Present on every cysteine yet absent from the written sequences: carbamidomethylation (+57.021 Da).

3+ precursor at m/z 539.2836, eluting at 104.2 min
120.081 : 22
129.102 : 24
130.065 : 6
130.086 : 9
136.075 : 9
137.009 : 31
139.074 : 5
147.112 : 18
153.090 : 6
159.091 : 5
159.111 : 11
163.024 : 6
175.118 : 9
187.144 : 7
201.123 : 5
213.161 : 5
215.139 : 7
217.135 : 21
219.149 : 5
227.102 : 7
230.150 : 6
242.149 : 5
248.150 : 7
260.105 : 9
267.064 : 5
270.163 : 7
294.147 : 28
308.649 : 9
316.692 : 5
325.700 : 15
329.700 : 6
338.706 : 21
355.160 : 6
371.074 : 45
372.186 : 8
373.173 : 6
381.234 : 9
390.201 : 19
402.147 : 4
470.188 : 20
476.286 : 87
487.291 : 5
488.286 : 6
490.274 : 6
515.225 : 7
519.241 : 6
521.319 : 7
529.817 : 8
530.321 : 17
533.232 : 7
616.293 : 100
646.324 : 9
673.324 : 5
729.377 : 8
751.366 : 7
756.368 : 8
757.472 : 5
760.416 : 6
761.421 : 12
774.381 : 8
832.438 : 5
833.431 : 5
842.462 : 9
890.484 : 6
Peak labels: y1 +K (147.11), y3 +QD (390.20), y4 +E (519.24), y5 +P (616.29), y5^2+ (308.65), y6 +L (729.38), y7 +L (842.46), b2 +LT (215.14), b6 (646.32), b7 +Q (774.38), y1-18 (129.10), y1-17 (130.09), y3-18 (372.19), y3-17 (373.17), b5-18 (515.23), b7-18 (756.37), a2 (187.14), int. PEQ (355.16), int. PEQD (470.19)
Best match: LTGCTIQLLPEQDK
Assignment confidence: confident, 99%
Lower-ranked matches: none close
Elemental formula: C69H118N18O24S
Calculated monoisotopic mass: 1614.8287 Da
Error: +0.2 ppm
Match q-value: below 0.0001
Measured neutral mass: 1614.829 Da

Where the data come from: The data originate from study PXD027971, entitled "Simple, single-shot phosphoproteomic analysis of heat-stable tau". The study's record names Macaca mulatta and Rattus norvegicus. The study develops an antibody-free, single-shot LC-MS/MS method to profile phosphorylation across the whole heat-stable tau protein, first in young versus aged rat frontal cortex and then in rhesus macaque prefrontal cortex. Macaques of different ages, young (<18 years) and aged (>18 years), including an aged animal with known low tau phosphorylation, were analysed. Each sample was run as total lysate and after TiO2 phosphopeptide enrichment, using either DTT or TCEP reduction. Experimental condition: material: dorsolateral prefrontal cortex; time: 19.5 years of age; age group: aged, low tau phosphorylation; extract: heat-stable fraction, total lysate (unenriched). Protease: trypsin. Measurements were performed with Q Exactive as the instrument.